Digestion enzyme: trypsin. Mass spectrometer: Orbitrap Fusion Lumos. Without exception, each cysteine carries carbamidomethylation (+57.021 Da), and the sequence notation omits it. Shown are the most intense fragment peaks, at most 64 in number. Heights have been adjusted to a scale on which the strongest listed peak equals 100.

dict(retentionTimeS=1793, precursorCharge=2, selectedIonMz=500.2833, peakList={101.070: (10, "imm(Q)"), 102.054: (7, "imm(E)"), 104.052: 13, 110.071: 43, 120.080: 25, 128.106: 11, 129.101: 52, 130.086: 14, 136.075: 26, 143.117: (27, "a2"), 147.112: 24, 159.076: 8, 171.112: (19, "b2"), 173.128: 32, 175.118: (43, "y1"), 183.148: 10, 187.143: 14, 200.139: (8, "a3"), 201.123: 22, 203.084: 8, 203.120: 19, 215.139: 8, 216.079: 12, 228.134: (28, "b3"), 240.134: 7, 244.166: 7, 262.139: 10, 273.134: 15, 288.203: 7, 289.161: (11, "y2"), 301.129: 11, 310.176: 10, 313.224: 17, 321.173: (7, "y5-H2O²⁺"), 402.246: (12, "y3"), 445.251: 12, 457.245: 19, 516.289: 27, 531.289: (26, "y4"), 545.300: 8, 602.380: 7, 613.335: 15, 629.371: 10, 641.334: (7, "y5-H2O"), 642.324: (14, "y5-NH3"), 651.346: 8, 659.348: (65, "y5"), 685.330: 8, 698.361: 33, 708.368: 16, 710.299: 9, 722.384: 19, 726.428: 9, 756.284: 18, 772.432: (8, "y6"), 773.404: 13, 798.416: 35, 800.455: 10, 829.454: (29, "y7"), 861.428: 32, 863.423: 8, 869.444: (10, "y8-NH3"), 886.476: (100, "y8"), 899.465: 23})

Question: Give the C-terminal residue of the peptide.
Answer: Arginine, written R.

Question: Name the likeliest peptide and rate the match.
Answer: IGGIQEINR [near certain]

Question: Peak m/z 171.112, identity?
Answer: The ion b2 accounts for m/z 171.112: the first 2 residues (IG), charge 1+.